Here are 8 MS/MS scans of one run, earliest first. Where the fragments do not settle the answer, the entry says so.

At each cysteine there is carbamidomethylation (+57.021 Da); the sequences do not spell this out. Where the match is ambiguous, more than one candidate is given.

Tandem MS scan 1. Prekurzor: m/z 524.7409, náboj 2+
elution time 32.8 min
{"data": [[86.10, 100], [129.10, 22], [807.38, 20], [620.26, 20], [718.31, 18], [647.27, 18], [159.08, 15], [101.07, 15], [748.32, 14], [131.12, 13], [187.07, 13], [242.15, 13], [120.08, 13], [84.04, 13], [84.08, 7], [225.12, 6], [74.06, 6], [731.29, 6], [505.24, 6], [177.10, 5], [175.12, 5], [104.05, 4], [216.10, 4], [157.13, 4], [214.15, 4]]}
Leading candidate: DALQDTNDR with an M+1 precursor
Match confidence: 99%
Other contenders: nothing close
Explained intensity: 63% | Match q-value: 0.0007
Fragment matches:
m/z 74.06: immonium T
m/z 84.04: immonium Q-NH3
m/z 86.10: immonium L/I
m/z 101.07: immonium Q
m/z 159.08: a2+
m/z 175.12: y1+
m/z 187.07: b2+
m/z 214.15: LQ-CO internal
m/z 242.15: LQ internal
m/z 505.24: y4+
m/z 620.26: y5+
m/z 731.29: y6-NH3+
m/z 748.32: y6+

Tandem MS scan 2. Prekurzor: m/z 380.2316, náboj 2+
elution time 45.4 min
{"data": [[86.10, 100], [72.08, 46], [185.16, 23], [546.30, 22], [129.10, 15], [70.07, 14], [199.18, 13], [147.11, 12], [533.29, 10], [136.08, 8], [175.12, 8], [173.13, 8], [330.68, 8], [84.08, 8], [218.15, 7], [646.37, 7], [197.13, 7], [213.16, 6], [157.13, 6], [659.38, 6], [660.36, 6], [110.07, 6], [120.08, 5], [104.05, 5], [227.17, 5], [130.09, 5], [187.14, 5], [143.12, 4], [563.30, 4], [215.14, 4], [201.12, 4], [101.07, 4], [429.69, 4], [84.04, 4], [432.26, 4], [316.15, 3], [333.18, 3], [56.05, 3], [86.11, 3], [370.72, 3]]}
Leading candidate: ILVTDAK
Match confidence: 85%
Other contenders: nothing close
Explained intensity: 64%
Fragment matches:
m/z 72.08: immonium V
m/z 84.08: immonium K-NH3
m/z 86.10: immonium L/I
m/z 129.10: y1-H2O+
m/z 130.09: y1-NH3+
m/z 147.11: y1+
m/z 185.16: LV-CO internal
m/z 199.18: a2+
m/z 201.12: y2-NH3+
m/z 213.16: LV internal
m/z 218.15: y2+
m/z 227.17: b2+
m/z 316.15: y3-NH3+
m/z 333.18: y3+
m/z 533.29: y5+
m/z 646.37: y6+

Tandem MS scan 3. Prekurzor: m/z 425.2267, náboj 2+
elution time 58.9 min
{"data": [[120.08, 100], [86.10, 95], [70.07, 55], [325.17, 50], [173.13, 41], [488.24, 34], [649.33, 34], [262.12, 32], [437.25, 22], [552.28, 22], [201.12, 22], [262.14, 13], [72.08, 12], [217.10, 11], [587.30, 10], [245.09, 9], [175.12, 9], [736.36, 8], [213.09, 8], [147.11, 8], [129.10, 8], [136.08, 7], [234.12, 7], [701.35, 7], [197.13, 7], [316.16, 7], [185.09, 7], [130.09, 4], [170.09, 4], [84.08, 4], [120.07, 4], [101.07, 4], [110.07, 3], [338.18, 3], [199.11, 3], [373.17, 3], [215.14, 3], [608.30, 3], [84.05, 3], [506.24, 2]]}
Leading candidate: ISPDVYR
Match confidence: 99%
Other contenders: nothing close
Explained intensity: 58% | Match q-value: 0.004 | Source protein: Acetyl-coa carboxylase (ACC, B5YMF5)
Fragment matches:
m/z 70.07: immonium P
m/z 72.08: immonium V
m/z 86.10: immonium L/I
m/z 136.08: immonium Y
m/z 173.13: a2+
m/z 175.12: y1+
m/z 185.09: SP internal
m/z 201.12: b2+
m/z 213.09: PD internal
m/z 316.16: y5-H2O++
m/z 325.17: y5++
m/z 338.18: y2+
m/z 437.25: y3+
m/z 552.28: y4+
m/z 649.33: y5+
m/z 736.36: y6+

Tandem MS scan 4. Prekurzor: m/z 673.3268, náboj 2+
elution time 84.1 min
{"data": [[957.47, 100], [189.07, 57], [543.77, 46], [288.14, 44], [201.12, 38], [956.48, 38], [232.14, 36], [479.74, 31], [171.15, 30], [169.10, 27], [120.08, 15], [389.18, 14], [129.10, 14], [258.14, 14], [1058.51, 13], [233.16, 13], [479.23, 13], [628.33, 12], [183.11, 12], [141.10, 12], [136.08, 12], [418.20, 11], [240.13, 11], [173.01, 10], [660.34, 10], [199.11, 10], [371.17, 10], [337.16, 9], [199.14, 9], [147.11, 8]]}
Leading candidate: MGVTPEAELAN[Deamidated]GR
Match confidence: 99%
Other contenders: nothing close
Explained intensity: 58% | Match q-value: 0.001 | Source protein: Tp-RedCAP (A0ABF7PQ86)
Fragment matches:
m/z 183.11: VT-H2O internal
m/z 189.07: b2+
m/z 199.11: TP internal
m/z 201.12: VT internal
m/z 232.14: y2+
m/z 240.13: GVT-H2O internal
m/z 258.14: GVT internal
m/z 288.14: b3+
m/z 371.17: b4-H2O+
m/z 389.18: b4+
m/z 418.20: y4+
m/z 479.23: y9++
m/z 660.34: y6+
m/z 957.47: y9+
m/z 1058.51: y10+

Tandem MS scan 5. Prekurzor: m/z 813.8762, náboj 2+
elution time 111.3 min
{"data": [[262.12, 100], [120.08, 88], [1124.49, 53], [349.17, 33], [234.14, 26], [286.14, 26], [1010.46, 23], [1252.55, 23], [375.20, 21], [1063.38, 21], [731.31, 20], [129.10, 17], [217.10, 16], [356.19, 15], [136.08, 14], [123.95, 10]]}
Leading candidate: FNLQNSN[Deamidated]SLCVDSK
Match confidence: 70%
Other contenders: FNLQN[Deamidated]SNSLCVDSK (confidence 10%)
Localization is not certain.
Fragment matches, taking the likeliest candidate:
m/z 120.08: immonium F
m/z 129.10: y1-H2O+
m/z 234.14: y2+
m/z 262.12: b2+
m/z 349.17: y3+
m/z 356.19: NLQ internal
m/z 375.20: b3+
m/z 1124.49: y10+
m/z 1252.55: y11+

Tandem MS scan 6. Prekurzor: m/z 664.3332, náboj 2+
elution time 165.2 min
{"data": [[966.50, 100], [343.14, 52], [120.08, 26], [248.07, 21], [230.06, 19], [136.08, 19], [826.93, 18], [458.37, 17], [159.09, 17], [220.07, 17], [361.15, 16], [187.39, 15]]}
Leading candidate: CSLPFETAFVR with an M+1 precursor
Match confidence: 60%
Other contenders: nothing close
Fragment matches:
m/z 120.08: immonium F
m/z 220.07: a2+
m/z 230.06: b2-H2O+
m/z 248.07: b2+
m/z 343.14: b3-H2O+
m/z 361.15: b3+
m/z 966.50: y8+

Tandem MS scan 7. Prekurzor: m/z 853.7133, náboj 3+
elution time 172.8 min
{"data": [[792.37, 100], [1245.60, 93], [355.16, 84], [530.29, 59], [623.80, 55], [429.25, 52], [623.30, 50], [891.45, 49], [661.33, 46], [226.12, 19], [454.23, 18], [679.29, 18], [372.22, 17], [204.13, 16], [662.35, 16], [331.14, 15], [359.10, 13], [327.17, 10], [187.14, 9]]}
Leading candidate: GICSNFLCDTEP[Oxidation]GAEVMMTGPAGK with an M+1 precursor
Match confidence: 90%
Other contenders: nothing close
Explained intensity: 54% | Source protein: ferredoxin--NADP(+) reductase (THAPSDRAFT_25892, B8CGL9)
Fragment matches:
m/z 204.13: y2+
m/z 226.12: GPA internal
m/z 327.17: TGPA internal
m/z 331.14: b3+
m/z 372.22: y4+
m/z 429.25: y5+
m/z 530.29: y6+
m/z 661.33: y7+
m/z 679.29: b6+
m/z 792.37: b7+
m/z 891.45: y9+

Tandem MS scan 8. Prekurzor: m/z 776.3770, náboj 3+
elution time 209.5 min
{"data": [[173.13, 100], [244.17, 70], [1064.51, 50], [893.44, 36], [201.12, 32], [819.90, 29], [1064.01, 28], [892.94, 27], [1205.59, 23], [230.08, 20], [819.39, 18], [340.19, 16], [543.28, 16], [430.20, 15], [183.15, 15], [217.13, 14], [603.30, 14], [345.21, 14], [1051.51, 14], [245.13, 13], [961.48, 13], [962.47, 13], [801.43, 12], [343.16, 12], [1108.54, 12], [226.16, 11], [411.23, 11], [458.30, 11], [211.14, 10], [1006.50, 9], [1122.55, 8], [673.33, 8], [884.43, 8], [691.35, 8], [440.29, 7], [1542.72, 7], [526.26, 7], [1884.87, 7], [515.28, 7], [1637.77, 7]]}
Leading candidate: TVDNIFPLEAPFCDIDLTPK with a sodium ion in place of a proton (+21.982 Da); the site is not settled
Match confidence: 90%
Other contenders: nothing close
Source protein: Solute-binding protein family 5 domain-containing protein (THAPSDRAFT_bd938, B8LEL7)
Fragment matches:
m/z 173.13: a2+
m/z 183.15: PL-CO internal
m/z 201.12: b2+
m/z 211.14: PL internal
m/z 217.13: FP-CO internal
m/z 226.16: y2-H2O+
m/z 230.08: DN internal
m/z 244.17: y2+
m/z 245.13: FP internal
m/z 343.16: DNI internal
m/z 345.21: y3+
m/z 430.20: b4+
m/z 440.29: y4-H2O+
m/z 458.30: y4+
m/z 515.28: a5+
m/z 526.26: b5-NH3+
m/z 543.28: b5+
m/z 603.30: y10++
m/z 673.33: b6-NH3+
m/z 801.43: y7+
m/z 819.39: y14++
m/z 819.90: y14++ M+1
m/z 884.43: y15-NH3++
m/z 892.94: y15++
m/z 893.44: y15++ M+1
m/z 961.48: y8+
m/z 1006.50: y17++
m/z 1051.51: b9+
m/z 1064.01: y18++
m/z 1064.51: y18++ M+1
m/z 1108.54: y9+
m/z 1122.55: b10+
m/z 1205.59: y10+
m/z 1637.77: y14+

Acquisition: Sample conditions: organism: Thalassiosira pseudonana; strain: CCMP1335; material: whole cells; treatment: zinc added (no cobalt); time: log phase; medium: EDTA-buffered trace metal seawater medium. Digestion was done with trypsin. For these measurements the instrument was Q Exactive.